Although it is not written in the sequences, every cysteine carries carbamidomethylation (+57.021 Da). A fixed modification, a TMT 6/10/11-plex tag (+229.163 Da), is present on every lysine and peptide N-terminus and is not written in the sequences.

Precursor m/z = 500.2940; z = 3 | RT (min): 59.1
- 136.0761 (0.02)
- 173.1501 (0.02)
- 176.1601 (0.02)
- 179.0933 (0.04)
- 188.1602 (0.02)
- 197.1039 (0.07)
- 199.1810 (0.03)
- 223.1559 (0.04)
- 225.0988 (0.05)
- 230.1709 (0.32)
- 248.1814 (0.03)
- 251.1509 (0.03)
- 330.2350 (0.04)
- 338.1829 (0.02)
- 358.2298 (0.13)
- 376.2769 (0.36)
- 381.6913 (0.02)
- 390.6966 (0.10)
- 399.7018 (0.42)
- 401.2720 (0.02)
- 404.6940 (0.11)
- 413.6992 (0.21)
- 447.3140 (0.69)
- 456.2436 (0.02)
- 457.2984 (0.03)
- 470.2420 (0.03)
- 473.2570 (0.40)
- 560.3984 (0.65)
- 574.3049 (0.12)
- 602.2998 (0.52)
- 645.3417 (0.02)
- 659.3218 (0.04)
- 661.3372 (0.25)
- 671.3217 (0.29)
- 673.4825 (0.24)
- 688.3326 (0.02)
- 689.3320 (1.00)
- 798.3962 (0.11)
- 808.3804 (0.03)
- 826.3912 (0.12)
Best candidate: QDESHLLAK
Posterior probability: 99%
PTMs: only the fixed ones; Elemental formula: C60[13C]8H113N15[15N]2O20; Error: +3.0 ppm; Cleavages seen: 8 of 8; Source protein: Proenkephalin-A (Penk, P22005); Location: 90-98; Observed mass: 1497.860 Da
Peak annotations:
- 197.10: internal-SH-CO
- 223.16: internal-HL-CO
- 225.10: internal-SH
- 230.17: cleaved tag
- 251.15: internal-HL
- 330.24: a1+
- 338.18: internal-SHL
- 358.23: b1+
- 376.28: y1+
- 404.69: b5-H2O++
- 413.70: b5++
- 447.31: y2+
- 470.24: b6++
- 473.26: b2+
- 560.40: y3+
- 574.30: a3+
- 602.30: b3+
- 661.34: a4+
- 671.32: b4-H2O+
- 673.48: y4+
- 689.33: b4+
- 798.40: a5+
- 808.38: b5-H2O+
- 826.39: b5+

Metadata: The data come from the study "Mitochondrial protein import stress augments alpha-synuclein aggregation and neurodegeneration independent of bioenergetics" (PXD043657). Source organism: Mus musculus. Conditions of this sample: material: spinal cord, Triton X-100 insoluble fraction; extract: 0.5% Triton X-100 insoluble fraction. Cleavage enzyme: trypsin. Instrument: Orbitrap Fusion Lumos.